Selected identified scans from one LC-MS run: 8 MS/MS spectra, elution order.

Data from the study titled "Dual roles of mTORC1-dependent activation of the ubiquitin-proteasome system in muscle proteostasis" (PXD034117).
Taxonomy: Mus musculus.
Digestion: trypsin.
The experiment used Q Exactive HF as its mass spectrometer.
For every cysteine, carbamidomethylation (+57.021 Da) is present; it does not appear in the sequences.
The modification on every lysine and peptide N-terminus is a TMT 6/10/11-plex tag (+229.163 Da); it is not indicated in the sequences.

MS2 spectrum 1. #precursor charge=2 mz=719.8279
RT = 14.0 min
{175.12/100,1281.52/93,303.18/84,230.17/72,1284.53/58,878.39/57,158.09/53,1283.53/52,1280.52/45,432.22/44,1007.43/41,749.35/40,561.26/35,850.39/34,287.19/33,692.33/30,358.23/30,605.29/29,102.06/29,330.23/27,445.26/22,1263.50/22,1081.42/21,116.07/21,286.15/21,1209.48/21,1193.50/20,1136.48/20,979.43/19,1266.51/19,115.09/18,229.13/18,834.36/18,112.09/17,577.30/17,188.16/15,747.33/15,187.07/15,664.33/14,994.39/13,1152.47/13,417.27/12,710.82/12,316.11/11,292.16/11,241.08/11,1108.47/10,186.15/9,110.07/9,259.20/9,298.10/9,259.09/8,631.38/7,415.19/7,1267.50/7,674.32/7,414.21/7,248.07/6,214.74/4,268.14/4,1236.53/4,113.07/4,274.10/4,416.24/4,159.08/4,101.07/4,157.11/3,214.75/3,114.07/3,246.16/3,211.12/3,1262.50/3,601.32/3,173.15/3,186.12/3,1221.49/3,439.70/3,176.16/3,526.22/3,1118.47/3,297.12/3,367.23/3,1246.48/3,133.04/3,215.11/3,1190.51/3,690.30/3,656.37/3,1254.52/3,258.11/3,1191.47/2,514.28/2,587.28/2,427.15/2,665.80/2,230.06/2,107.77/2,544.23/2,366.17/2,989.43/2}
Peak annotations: y1 = 175.12, y2 = 246.16, y3 = 303.18, y4 = 432.22, y5 = 561.26, y6 = 690.30, y7 = 747.33, y8 = 834.36, y9 = 994.39, y10 = 1081.42, y11 = 1152.47, b1 = 287.19, b2 = 358.23, b3 = 445.26, b4 = 605.29, b5 = 692.33, b6 = 749.35, b7 = 878.39, b8 = 1007.43, b9 = 1136.48, b10 = 1193.50, y1-H2O = 157.11, y1-NH3 = 158.09, y2-NH3 = 229.13, y3-NH3 = 286.15, y4-H2O = 414.21, y4-NH3 = 415.19, y5-NH3 = 544.23, b4-H2O = 587.28, b5-H2O = 674.32, b8-H2O = 989.43, b9-H2O = 1118.47, a1 = 259.20, a2 = 330.23, a3 = 417.27, a4 = 577.30, a5 = 664.33, a7 = 850.39, a8 = 979.43, a9 = 1108.47, precursor-H2O 2+ = 710.82, int(AS) = 159.08, int(GE) = 187.07, int(SC-H2O) = 230.06, int(EE-H2O) = 241.08, int(SC) = 248.07, int(EGA) = 258.11, int(EE) = 259.09, int(SGE) = 274.10, int(GEE-H2O) = 298.10, int(GEE) = 316.11, Imm-E = 102.06, Imm-R-NH3 = 112.09, Imm-C(cam) = 133.04, cleaved tag = 230.17
Sequence: GASCSGEEEGAR 0.99
Modifications: only the fixed ones | Precursor error: +3.8 ppm | Order not shown by the fragments: none

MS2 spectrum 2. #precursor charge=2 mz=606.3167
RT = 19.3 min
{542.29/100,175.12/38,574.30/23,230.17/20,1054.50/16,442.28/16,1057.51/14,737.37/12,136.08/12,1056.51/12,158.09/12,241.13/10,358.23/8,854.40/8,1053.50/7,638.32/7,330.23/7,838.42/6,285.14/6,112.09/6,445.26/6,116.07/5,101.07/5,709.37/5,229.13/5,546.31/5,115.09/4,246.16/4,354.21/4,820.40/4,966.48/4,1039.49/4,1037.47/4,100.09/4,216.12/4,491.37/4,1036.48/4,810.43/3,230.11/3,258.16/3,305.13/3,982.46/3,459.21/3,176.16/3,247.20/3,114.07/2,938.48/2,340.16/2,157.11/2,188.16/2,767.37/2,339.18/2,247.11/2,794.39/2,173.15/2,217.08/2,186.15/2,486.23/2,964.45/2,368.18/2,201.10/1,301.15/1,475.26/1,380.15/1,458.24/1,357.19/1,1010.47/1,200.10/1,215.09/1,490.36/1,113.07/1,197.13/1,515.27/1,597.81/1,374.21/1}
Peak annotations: y1 = 175.12, y2 = 246.16, y3 = 374.21, y4 = 475.26, y5 = 638.32, y6 = 767.37, y7 = 854.40, b1 = 358.23, b2 = 445.26, b3 = 574.30, b4 = 737.37, b5 = 838.42, b6 = 966.48, y1-H2O = 157.11, y1-NH3 = 158.09, y2-NH3 = 229.13, y3-NH3 = 357.19, y4-NH3 = 458.24, b5-H2O = 820.40, a1 = 330.23, a3 = 546.31, a4 = 709.37, a6 = 938.48, int(TQA) = 301.15, int(SEY) = 380.15, Imm-Q = 101.07, Imm-R-NH3 = 112.09, Imm-Y = 136.08, cleaved tag = 230.17
Sequence: QSEYTQAR 0.99
Modifications: only the fixed ones | Precursor error: +3.6 ppm | Order not shown by the fragments: none

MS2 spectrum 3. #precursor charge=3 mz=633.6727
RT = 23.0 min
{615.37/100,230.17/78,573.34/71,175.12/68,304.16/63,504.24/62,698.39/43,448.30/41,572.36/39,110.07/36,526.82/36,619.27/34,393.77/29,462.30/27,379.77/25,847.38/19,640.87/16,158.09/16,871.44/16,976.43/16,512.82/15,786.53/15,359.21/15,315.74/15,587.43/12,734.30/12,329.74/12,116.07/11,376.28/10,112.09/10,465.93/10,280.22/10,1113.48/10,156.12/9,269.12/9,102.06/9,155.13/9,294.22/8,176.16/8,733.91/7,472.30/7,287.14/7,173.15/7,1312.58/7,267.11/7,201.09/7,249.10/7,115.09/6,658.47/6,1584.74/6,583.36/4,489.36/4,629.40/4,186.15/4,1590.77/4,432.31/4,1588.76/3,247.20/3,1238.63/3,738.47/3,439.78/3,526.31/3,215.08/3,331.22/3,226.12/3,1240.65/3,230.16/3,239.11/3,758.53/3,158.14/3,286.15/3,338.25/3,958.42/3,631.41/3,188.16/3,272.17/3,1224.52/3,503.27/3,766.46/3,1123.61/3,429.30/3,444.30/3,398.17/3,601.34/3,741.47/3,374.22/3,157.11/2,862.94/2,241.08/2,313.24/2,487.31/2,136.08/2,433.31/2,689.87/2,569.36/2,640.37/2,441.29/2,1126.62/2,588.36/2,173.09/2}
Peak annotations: y1 = 175.12, y2 = 304.16, y4 = 504.24, y5 = 619.27, y6 = 734.30, y7 = 847.38, y8 = 976.43, y9 = 1113.48, y11 = 1312.58, b1 = 587.43, b1 2+ = 294.22, b2 = 658.47, b2 2+ = 329.74, b3 = 786.53, b3 2+ = 393.77, b4 2+ = 462.30, b5 2+ = 526.82, b6 2+ = 583.36, b7 2+ = 640.87, b8 2+ = 698.39, b9 2+ = 733.91, b11 2+ = 862.94, y1-H2O = 157.11, y1-NH3 = 158.09, y2-H2O = 286.15, y2-NH3 = 287.14, y8-H2O = 958.42, y10-NH3 = 1224.52, b8-NH3 2+ = 689.87, a3 = 758.53, int(AE-CO) = 173.09, int(AE) = 201.09, int(HE-CO) = 239.11, int(HE-H2O) = 249.10, int(HE) = 267.11, Imm-E = 102.06, Imm-H = 110.07, Imm-R-NH3 = 112.09, cleaved tag = 230.17
Sequence: KAQHELDDAEER 0.99
Modifications: only the fixed ones | Precursor error: +3.3 ppm | Order not shown by the fragments: none

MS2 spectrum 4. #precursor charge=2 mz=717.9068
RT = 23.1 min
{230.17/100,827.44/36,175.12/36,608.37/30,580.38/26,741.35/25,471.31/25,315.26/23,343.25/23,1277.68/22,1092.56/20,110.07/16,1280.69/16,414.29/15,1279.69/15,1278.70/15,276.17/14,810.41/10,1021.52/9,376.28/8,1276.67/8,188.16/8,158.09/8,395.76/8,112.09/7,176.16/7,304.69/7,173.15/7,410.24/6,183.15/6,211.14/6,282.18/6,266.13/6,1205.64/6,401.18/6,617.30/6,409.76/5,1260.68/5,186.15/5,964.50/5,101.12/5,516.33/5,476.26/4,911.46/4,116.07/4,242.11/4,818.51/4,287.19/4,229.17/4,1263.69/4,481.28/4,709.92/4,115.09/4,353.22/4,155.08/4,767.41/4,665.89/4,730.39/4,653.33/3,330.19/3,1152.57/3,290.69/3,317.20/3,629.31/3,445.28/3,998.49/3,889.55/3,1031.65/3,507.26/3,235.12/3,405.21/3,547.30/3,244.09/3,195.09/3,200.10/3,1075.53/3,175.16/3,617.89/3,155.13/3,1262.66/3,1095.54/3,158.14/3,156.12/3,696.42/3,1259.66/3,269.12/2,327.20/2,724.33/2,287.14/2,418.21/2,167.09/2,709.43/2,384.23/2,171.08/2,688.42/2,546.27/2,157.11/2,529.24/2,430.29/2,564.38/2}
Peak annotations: y1 = 175.12, y3 = 418.21, y4 = 546.27, y5 = 617.30, y6 = 730.39, y7 = 827.44, y8 = 964.50, y9 = 1021.52, y10 = 1092.56, b1 = 343.25, b2 = 414.29, b3 = 471.31, b4 = 608.37, b5 2+ = 353.22, b6 = 818.51, b6 2+ = 409.76, b7 = 889.55, b7 2+ = 445.28, b10 = 1260.68, y1-H2O = 157.11, y1-NH3 = 158.09, y2-NH3 = 287.14, y3-NH3 = 401.18, y4-NH3 = 529.24, y7-NH3 = 810.41, y10-NH3 = 1075.53, a1 = 315.26, a4 = 580.38, int(AGH) = 266.13, int(PLA) = 282.18, int(PLAQ) = 410.24, int(PLAQNE) = 653.33, Imm-H = 110.07, Imm-R-NH3 = 112.09, cleaved tag = 230.17
Sequence: IAGHPLAQNER 0.99
Modifications: only the fixed ones | Precursor error: +3.4 ppm | Order not shown by the fragments: N9-E10

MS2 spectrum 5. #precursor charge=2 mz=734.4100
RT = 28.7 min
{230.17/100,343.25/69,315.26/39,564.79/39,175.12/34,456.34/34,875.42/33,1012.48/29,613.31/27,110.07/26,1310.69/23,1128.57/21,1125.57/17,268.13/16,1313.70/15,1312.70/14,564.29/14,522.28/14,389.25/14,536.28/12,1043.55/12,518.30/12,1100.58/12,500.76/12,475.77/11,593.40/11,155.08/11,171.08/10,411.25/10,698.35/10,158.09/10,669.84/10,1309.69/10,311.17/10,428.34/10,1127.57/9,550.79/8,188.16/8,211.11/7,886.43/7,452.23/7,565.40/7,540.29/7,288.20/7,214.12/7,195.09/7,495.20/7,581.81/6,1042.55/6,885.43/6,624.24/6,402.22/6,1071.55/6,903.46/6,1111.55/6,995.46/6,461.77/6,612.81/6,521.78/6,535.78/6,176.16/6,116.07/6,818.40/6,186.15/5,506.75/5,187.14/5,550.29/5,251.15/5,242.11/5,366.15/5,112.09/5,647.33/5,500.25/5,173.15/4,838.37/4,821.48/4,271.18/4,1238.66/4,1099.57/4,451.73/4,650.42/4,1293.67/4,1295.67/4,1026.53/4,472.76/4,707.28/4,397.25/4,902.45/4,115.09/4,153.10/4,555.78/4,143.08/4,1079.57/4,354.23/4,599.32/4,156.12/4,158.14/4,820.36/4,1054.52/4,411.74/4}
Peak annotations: y1 = 175.12, y2 = 288.20, y3 = 389.25, y4 = 518.30, y5 = 647.33, y7 = 818.40, y8 = 875.42, y9 = 1012.48, y9 2+ = 506.75, y10 = 1125.57, b1 = 343.25, b2 = 456.34, b3 = 593.40, b4 = 650.42, b5 2+ = 354.23, b6 = 821.48, b6 2+ = 411.25, b7 2+ = 475.77, b8 = 1079.57, b8 2+ = 540.29, y1-NH3 = 158.09, y2-NH3 = 271.18, y9-NH3 = 995.46, b9-H2O 2+ = 581.81, a1 = 315.26, a2 = 428.34, a3 = 565.40, int(HGGN) = 366.15, Imm-H = 110.07, Imm-R-NH3 = 112.09, cleaved tag = 230.17
Sequence: LIHGGNEETLR 0.99
Modifications: only the fixed ones | Precursor error: +0.7 ppm | Order not shown by the fragments: none

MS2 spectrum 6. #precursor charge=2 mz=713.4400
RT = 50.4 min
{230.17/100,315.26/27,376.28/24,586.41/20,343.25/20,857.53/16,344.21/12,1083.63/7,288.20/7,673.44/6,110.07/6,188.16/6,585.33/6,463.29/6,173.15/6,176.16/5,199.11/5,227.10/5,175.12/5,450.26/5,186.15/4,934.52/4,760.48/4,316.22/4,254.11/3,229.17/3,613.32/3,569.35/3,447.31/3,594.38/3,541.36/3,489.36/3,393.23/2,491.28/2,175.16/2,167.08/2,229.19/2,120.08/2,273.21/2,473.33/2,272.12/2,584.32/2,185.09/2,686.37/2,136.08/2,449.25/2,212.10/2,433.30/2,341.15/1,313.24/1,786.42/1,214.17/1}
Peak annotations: y1 = 376.28, y2 = 489.36, y3 = 586.41, y4 = 673.44, y5 = 760.48, y6 = 857.53, y8 = 1083.63, b1 = 343.25, b3 = 569.35, a1 = 315.26, a3 = 541.36, int(PSS-H2O) = 254.11, int(PSS) = 272.12, cleaved tag = 230.17
Sequence: IPEPSSPIK 0.99
Modifications: only the fixed ones | Precursor error: +0.7 ppm | Order not shown by the fragments: P2-E3

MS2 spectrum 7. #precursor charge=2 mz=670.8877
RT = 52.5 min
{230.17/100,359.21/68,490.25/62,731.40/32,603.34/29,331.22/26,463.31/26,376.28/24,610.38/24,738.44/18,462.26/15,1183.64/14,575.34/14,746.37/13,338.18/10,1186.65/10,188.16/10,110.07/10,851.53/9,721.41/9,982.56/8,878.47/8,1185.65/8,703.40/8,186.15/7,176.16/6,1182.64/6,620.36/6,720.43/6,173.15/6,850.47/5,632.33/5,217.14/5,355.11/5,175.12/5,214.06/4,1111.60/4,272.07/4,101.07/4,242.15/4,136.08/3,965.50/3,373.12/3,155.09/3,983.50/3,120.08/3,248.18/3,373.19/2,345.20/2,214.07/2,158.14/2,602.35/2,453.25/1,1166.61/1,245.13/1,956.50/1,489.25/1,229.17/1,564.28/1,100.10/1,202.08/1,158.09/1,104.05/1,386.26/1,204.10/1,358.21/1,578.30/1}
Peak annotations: y1 = 376.28, y2 = 463.31, y3 = 610.38, y4 = 738.44, y5 = 851.53, y6 = 982.56, b1 = 359.21, b2 = 490.25, b3 = 603.34, b4 = 731.40, b5 = 878.47, b6 = 965.50, y4-H2O = 720.43, y4-NH3 = 721.41, a1 = 331.22, a2 = 462.26, a3 = 575.34, a4 = 703.40, a5 = 850.47, int(MI-CO) = 217.14, int(IQ) = 242.15, int(MI) = 245.13, int(MIQ) = 373.19, Imm-Q = 101.07, Imm-M = 104.05, Imm-F = 120.08, cleaved tag = 230.17
Sequence: EMIQFSK 0.99
Modifications: only the fixed ones | Precursor error: +2.5 ppm | Order not shown by the fragments: none

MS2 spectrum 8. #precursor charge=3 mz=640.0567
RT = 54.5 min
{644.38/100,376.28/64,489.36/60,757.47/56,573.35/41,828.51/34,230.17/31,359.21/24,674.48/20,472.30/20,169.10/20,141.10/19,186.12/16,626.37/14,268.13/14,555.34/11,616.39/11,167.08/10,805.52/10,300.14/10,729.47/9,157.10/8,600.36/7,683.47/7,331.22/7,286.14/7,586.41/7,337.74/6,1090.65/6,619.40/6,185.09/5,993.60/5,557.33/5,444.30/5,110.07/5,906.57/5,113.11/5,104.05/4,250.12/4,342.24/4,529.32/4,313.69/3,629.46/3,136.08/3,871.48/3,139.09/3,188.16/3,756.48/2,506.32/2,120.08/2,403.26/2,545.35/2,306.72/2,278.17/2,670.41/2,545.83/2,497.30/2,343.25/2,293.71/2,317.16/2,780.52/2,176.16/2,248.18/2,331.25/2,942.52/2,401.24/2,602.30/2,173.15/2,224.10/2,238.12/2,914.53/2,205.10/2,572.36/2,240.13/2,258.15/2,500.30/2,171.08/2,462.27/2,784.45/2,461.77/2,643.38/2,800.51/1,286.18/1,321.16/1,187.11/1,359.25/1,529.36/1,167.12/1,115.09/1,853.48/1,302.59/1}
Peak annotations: y1 = 376.28, y2 = 489.36, y3 = 586.41, y3 2+ = 293.71, y4 = 683.47, y4 2+ = 342.24, y5 = 780.52, b2 = 401.24, b3 = 500.30, b4 = 557.33, b5 = 670.41, b7 = 784.45, b8 = 871.48, b9 = 942.52, y1-NH3 = 359.25, b8-H2O = 853.48, a9 = 914.53, int(SAV-H2O) = 240.13, int(SAV) = 258.15, cleaved tag = 230.17
Sequence: GNVGIGGSAVPPPPIK 0.99
Modifications: only the fixed ones | Precursor error: +1.5 ppm | Order not shown by the fragments: G1-N2, V10-P11